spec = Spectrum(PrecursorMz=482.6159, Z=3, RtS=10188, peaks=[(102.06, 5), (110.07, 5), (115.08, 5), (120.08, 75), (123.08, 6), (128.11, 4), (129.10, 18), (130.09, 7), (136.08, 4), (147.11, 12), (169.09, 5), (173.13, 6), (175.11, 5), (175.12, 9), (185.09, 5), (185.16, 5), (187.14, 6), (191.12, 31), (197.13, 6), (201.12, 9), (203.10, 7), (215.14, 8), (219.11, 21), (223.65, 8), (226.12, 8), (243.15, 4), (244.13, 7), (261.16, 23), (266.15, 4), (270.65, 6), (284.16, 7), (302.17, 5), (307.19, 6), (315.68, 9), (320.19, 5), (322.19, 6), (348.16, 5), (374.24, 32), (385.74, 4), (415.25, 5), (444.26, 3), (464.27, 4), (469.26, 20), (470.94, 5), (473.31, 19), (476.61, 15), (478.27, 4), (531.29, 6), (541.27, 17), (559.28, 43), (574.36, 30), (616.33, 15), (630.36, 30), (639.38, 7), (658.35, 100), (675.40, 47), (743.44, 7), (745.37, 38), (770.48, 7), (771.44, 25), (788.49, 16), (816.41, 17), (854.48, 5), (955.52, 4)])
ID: DRLSSVLTTVLNK
Est. probability: 99%
Chemical formula: C62H112N18O21; Calculated mass: 1444.8249 Da; Explained intensity: 62%; Backbone bonds with an ion: 8 of 12; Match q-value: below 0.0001; Protein match: rRNA biogenesis protein RRP5 (Rrp5, Q9VC94); Taxon: Drosophila melanogaster
Labelled peaks: 658.35 b6, 675.40 y6, 559.28 b5, 374.24 y3, 574.36 y5, 630.36 a6, 771.44 b7, 261.16 y2, 473.31 y4, 129.10 y1-18, 541.27 b5-18, 788.49 y7, 476.61 p-18^3+, 147.11 y1, 201.12 int LS, 215.14 int LT, 770.48 y7-18, 130.09 y1-17, 244.13 y2-17, 284.16 int TTV-18, 203.10 int TT, 743.44 a7, 531.29 a5, 173.13 int LS-28, 187.14 int LT-28, 197.13 int LT-18, 302.17 int TTV, 415.25 int VLTT, 185.09 int TT-18, 854.48 b8-18, 175.11 int TT-28, 478.27 b9-18^2+, 385.74 y7-18^2+, 955.52 b9-18, 243.15 y2-18, 444.26 int RLSS
Further peaks fit a co-eluting peptide: FAEFFFR (2+), giving 175.12 y1, 219.11 b2, 322.19 y2, 348.16 b3, 469.26 y3, 616.33 y4, 745.37 y5, 816.41 y6

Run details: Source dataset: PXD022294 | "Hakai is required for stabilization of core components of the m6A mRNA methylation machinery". Origin (species): Drosophila melanogaster. Experimental condition: strain: S2R+; material: cells; genotype: control knockdown (lacZ dsRNA). The sample was digested using trypsin. How were the spectra acquired? On Q Exactive Plus, using HCD.